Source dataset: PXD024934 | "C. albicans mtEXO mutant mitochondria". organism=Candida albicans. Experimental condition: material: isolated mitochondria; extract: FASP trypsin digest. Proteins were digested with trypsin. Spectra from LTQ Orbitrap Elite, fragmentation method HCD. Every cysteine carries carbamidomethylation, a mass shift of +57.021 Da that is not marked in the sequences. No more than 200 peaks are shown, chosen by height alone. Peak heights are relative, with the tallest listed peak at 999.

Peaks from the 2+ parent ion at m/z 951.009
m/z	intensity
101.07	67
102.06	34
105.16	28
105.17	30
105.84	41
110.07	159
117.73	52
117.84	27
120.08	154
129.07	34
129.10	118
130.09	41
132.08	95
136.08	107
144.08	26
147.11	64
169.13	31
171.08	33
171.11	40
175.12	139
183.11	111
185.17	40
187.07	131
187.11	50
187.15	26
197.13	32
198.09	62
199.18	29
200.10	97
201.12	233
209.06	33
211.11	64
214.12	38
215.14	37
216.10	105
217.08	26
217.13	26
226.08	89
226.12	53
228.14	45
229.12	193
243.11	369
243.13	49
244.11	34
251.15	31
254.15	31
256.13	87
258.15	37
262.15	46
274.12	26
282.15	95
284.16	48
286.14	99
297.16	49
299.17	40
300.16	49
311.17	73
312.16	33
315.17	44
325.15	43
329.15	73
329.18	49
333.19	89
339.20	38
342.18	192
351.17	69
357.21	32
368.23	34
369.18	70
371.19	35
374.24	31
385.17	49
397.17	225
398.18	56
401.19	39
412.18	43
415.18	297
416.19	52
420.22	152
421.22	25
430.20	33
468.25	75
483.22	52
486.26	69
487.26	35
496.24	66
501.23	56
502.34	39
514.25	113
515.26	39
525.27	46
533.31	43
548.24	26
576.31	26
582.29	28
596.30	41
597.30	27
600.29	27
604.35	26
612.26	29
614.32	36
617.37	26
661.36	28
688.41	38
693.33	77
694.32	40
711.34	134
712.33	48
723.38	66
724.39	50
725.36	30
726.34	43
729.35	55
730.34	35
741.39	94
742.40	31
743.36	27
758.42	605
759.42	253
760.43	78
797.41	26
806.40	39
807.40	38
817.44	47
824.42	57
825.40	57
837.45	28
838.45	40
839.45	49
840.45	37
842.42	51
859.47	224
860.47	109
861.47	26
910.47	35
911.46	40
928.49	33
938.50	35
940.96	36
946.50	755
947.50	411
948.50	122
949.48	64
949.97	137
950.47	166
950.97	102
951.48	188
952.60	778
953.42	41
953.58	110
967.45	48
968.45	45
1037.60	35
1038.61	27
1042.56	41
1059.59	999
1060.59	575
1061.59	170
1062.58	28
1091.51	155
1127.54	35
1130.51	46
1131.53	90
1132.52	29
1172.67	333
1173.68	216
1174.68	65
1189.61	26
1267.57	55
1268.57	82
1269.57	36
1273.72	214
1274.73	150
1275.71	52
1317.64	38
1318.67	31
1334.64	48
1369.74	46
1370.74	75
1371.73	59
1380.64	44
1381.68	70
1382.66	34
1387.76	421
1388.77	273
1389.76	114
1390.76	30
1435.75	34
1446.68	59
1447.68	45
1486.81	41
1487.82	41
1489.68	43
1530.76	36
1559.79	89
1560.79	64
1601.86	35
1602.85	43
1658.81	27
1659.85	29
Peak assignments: y1 +R at 175.12; y2 +S at 262.15; y3 +A at 333.19; y4 +S at 420.22; y5 +I at 533.31; y6 +A at 604.35; y7 +G at 661.36; y8 +P at 758.42; y9 +T at 859.47; y10 +S at 946.50; y11 +I at 1059.59; y12 +I at 1172.67; y13 +T at 1273.72; y14 +N at 1387.76; y16 +DV at 1601.86; b2 +EV at 229.12; b3 +A at 300.16; b4 +D at 415.18; b5 +V at 514.25; b7 +NT at 729.35; b8 +I at 842.42; y8-NH3 at 741.39; y10-H2O at 928.49; y11-NH3 at 1042.56; y14-H2O at 1369.74; y14-NH3 at 1370.74; b2-H2O at 211.11; b3-H2O at 282.15; b4-H2O at 397.17; b5-H2O at 496.24; b7-H2O at 711.34; b8-H2O at 824.42; b8-NH3 at 825.40; a1 at 102.06; a2 at 201.12; a5 at 486.26; GA-CO internal at 101.07; GA internal at 129.07; VA internal at 171.11; AD internal at 187.07; TI-CO internal at 187.15; TI-H2O internal at 197.13; NT-H2O internal at 198.09; VN internal at 214.12; TI internal at 215.14; NT internal at 216.10; PGA internal at 226.12; TPG internal at 256.13; VAD internal at 286.14; VNT-H2O internal at 297.16; NTI-H2O internal at 311.17; VNT internal at 315.17; DVN internal at 329.15; NTI internal at 329.18; PGAI internal at 339.20; DVNT internal at 430.20; b4-H2O isotope at 398.18; b4 isotope at 416.19; y4 isotope at 421.22; b5 isotope at 515.26; b7-H2O isotope at 712.33; y8-NH3 isotope at 742.40; y8 isotope at 759.42; y8 2nd isotope at 760.43; y9 isotope at 860.47; y9 2nd isotope at 861.47; y10 isotope at 947.50; y10 2nd isotope at 948.50; y11 isotope at 1060.59; y11 2nd isotope at 1061.59; y12 isotope at 1173.68; y12 2nd isotope at 1174.68; y13 isotope at 1274.73; y14 isotope at 1388.77; y16 isotope at 1602.85
First choice: EVADVNTIISTPGAISASR
Posterior probability: 99%
Modified residues: none
Chemical formula: C80H137N23O30
Calculated monoisotopic mass: 1899.9902 Da
Matched intensity: 57%
Backbone bonds with an ion: 17 of 18
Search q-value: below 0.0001
Neutral mass: 1900.003 Da
Order not fixed by the main ion series: E1-V2